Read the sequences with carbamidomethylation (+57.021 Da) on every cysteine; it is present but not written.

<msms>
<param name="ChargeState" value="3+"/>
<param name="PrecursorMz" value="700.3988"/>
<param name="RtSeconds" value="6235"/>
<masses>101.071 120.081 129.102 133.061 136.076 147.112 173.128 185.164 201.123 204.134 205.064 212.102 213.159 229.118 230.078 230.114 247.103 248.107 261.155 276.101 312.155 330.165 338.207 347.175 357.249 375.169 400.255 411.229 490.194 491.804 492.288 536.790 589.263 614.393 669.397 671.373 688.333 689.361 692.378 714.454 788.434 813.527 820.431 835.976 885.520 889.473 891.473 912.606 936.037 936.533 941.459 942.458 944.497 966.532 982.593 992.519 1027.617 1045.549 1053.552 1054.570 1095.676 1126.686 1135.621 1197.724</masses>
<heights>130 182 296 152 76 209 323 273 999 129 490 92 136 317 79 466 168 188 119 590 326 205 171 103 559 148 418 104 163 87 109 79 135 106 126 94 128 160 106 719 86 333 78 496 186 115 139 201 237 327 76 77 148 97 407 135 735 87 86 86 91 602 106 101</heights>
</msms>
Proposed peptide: DITVGADGFKLPGTITLPVGK - 0.90
Mods: none | Chemical formula: C96H159N23O29 | Theoretical neutral mass: 2098.1674 Da | Share of listed intensity explained: 33% | Bonds covered: 8 of 20 | Order not fixed by the main ion series: D1-I2, G5-K10, P12-L17, P18-V19
Assignments: 120.081 -> imm. F, 129.102 -> y1-H2O, 147.112 -> y1, 201.123 -> a2, 204.134 -> y2, 229.118 -> b2, 312.155 -> b3-H2O, 330.165 -> b3, 400.255 -> y4, 491.804 -> y10²⁺, 835.976 -> y17²⁺, 936.037 -> y19²⁺, 936.533 -> y19²⁺ isotope, 982.593 -> y10, 1095.676 -> y11
Probably co-isolated: M[Oxidation]GAVDVVPFIPIK, 2+, precursor 701.40. Ions: 205.064 -> b2, 276.101 -> b3, 357.249 -> y3, 375.169 -> b4, 490.194 -> b5, 589.263 -> b6, 688.333 -> b7, 714.454 -> y6, 813.527 -> y7, 1027.617 -> y9, 1126.686 -> y10, 1197.724 -> y11

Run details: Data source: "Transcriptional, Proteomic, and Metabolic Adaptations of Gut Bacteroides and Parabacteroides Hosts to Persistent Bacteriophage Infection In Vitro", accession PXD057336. Cleavage enzyme: trypsin. The peptide ions were fragmented by HCD; the mass spectrometer was Orbitrap Exploris 480.